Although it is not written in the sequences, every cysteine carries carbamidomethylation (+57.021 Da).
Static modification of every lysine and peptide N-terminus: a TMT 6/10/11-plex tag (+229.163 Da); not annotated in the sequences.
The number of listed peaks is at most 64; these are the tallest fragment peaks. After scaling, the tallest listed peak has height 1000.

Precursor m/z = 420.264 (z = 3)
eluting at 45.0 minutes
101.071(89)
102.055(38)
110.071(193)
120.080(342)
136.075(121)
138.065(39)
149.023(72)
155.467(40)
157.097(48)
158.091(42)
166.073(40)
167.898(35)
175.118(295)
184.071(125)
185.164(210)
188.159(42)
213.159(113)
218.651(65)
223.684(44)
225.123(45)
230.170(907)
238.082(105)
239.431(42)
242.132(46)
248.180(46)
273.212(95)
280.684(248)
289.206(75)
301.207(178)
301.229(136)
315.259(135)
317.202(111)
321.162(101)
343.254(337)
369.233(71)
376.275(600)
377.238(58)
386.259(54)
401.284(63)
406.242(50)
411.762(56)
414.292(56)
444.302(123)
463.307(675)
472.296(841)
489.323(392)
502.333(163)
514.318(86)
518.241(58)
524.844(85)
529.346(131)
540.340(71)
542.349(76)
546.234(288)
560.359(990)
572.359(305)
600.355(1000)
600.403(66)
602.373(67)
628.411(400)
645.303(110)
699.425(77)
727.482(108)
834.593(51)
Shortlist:
1. LEQVPSK [95%]
PTMs: only the fixed ones
Molecular formula: C51[13C]8H101N11[15N]2O16
Backbone bonds with an ion: 6 of 6
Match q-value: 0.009
Taxon: Felis catus
Precursor neutral mass: 1257.770 Da
Matched peaks: 600.355 b3; 560.359 y3; 230.170 whole tag; 472.296 b2; 463.307 y2; 376.275 y1; 343.254 b1; 572.359 a3; 280.684 y3^2; 315.259 a1; 444.302 a2; 101.071 immonium Q; 699.425 b4; 542.349 y3-H2O; 102.055 immonium E

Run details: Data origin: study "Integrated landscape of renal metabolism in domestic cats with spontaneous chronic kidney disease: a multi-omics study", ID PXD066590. The sample is from Felis catus. Sample details: material: kidney cortex. Proteins were cut into peptides with trypsin. Acquisition was done on Orbitrap Fusion Lumos.